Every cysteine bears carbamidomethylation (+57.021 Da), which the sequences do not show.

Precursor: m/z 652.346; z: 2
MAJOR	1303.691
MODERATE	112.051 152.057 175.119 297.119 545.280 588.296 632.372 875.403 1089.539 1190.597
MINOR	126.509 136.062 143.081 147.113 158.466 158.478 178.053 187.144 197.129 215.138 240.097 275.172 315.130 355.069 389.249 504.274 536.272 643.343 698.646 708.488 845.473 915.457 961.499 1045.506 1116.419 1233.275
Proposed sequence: LTEDNVKDTLR
Probability correct: 99%
Modifications: none | Calculated monoisotopic mass: 1302.6779 Da | Backbone bonds with an ion: 7 of 10 | From protein: Signal recognition particle protein (ffh, P0AGD9) | Measured neutral mass: 1302.677 Da
Assignments: y10 (1190.60) | y9^2+ (545.28) | y5 (632.37) | y9 (1089.54) | y1 (175.12) | p-18^2+ (643.34) | a2 (187.14) | y3 (389.25) | b2 (215.14) | b2-18 (197.13) | y9-18^2+ (536.27) | y7 (845.47) | y4 (504.27)

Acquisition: Material from Escherichia coli was analysed. Sample details: strain: chi1488 (minicell-producing); material: minicells (cell poles); extract: anti-GFP pull-down of MS2-GFP-bound RNA, on-bead tryptic digest. Enzyme used for proteolysis: trypsin. The data come from Q Exactive Plus. Fragments with a clear isotope pattern were recalculated as singly charged ions.